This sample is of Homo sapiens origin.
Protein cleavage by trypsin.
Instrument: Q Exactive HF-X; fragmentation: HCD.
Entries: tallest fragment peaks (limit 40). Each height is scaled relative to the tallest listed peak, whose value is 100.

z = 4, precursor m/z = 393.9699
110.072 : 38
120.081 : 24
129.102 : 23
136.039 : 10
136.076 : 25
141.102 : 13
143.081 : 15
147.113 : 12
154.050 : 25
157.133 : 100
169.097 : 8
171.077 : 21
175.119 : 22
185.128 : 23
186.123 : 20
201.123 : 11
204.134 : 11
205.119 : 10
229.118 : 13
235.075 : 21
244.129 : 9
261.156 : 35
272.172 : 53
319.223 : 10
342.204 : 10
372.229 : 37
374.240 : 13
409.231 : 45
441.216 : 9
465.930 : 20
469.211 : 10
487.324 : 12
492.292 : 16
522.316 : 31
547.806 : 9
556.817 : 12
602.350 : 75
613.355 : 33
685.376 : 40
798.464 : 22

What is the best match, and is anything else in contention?
ISM[Oxidation]LEK[Carbamidomethyl]IYIHPR
ID confidence: fairly high, 90%
Not ruled out: -

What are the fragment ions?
{"110.072": "imm. H", "136.076": "imm. Y", "175.119": "y1", "201.123": "b2", "205.119": "y3^2", "272.172": "y2", "409.231": "y3", "492.292": "y7^2", "522.316": "y4", "547.806": "y8-H2O^2", "556.817": "y8^2", "613.355": "y9^2", "685.376": "y5", "798.464": "y6"}

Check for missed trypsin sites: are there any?
It has none.

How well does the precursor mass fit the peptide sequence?
Theory gives m/z 393.9696; the error is then +0.7 ppm.